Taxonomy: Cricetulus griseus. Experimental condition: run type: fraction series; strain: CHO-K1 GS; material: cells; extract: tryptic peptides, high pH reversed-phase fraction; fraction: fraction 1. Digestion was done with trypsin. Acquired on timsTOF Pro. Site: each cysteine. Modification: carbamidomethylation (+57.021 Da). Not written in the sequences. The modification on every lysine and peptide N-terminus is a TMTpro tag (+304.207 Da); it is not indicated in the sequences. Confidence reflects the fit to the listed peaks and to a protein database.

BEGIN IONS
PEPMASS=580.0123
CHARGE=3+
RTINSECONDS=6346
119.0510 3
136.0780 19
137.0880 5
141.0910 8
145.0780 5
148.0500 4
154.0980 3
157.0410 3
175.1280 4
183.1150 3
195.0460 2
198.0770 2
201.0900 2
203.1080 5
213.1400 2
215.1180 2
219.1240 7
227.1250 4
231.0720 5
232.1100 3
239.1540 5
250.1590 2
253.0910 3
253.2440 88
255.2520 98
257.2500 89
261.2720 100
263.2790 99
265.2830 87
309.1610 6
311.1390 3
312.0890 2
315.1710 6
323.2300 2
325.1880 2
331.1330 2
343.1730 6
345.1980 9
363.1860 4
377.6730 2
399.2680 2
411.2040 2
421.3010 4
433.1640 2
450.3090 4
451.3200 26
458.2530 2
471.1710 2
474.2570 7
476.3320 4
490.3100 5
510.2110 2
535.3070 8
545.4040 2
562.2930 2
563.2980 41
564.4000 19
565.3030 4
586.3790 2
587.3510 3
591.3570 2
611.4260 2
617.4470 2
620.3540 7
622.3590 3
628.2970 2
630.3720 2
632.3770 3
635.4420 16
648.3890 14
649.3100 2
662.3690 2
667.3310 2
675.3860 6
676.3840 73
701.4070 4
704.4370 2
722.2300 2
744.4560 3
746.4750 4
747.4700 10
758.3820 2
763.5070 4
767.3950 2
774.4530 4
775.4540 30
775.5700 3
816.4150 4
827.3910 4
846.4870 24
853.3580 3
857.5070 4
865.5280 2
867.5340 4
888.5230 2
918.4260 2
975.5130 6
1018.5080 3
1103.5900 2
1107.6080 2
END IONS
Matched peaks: 451.3200 y1+, 535.3070 a2+, 563.2980 b2+, 564.4000 y2+, 635.4420 y3+, 648.3890 a3+, 676.3840 b3+, 746.4750 y4-NH3+, 763.5070 y4+, 775.4540 b4+, 846.4870 b5+, 1103.5900 b7+
Match: EELVAEQAIK, weak or EELVAEQALK, weak
I/L variants: identical fragment masses.
Measured neutral mass: 1737.015 Da